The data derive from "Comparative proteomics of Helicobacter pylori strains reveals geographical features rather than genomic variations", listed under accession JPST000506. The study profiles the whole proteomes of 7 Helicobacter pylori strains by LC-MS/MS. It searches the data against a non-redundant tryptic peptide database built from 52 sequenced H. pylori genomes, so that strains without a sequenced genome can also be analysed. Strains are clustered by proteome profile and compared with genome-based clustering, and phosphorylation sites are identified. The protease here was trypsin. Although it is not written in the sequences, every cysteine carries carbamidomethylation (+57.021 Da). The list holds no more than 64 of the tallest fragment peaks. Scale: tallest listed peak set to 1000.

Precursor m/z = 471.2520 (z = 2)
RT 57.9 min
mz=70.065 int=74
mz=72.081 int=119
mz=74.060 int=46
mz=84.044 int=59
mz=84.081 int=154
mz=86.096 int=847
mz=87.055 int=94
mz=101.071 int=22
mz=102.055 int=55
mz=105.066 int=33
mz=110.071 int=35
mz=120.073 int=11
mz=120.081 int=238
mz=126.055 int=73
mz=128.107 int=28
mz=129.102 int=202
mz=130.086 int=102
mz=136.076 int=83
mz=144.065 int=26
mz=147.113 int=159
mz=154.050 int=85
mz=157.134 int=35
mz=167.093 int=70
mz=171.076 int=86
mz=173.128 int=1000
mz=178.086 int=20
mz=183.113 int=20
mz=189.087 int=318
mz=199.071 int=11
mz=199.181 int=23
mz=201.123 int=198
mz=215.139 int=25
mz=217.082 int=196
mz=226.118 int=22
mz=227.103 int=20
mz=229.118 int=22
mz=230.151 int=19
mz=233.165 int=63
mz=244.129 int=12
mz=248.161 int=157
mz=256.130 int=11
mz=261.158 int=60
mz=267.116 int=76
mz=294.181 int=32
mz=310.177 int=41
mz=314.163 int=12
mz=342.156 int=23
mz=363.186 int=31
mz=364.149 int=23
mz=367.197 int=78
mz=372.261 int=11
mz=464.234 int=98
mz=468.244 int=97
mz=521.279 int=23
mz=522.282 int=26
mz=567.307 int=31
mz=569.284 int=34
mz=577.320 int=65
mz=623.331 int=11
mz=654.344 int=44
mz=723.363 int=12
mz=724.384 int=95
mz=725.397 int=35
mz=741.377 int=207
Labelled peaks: 147.113 y1, 310.177 y2, 367.197 y3, 468.244 y4, 567.307 y5, 654.344 y6, 741.377 y7, 201.123 b2, 129.102 y1-H2O, 130.086 y1-NH3, 723.363 y7-H2O, 183.113 b2-H2O, 173.128 a2, 72.081 V immonium, 74.060 T immonium, 84.081 K-NH3 immonium, 86.096 L/I immonium, 136.076 Y immonium
Best hit: SLSSVTGYK
Assignment confidence: 99%
Alternatives: -
Elemental formula: C41H68N10O15
Bond coverage: 7 of 8
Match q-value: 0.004
Peptide ends: one end was not made by the enzyme